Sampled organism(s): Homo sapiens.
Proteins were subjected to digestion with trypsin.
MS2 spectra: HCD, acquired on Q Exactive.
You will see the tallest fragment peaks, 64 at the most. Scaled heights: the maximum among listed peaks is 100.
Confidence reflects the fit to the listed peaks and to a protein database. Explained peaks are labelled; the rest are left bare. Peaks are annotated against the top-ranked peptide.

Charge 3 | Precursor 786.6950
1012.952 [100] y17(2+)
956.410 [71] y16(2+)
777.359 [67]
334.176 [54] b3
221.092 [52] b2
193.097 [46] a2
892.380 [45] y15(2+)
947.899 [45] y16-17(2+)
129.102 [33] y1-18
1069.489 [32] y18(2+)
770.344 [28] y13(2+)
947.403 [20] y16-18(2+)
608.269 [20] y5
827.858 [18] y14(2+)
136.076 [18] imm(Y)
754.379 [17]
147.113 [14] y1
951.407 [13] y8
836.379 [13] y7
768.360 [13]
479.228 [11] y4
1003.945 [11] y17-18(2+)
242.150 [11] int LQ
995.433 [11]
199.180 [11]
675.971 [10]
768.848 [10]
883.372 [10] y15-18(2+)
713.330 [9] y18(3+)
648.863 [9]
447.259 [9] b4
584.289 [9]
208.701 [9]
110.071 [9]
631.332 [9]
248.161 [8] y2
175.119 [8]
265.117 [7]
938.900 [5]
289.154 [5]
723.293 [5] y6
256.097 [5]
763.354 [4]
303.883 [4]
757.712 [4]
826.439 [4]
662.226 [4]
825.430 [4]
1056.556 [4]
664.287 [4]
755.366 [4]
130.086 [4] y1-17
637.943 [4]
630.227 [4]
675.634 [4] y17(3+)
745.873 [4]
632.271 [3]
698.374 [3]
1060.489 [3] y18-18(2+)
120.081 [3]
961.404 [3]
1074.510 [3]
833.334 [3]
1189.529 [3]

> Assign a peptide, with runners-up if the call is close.
GYILQEDGRSC[Carbamidomethyl]KDLDEC[Carbamidomethyl]ATK
Match probability: 99%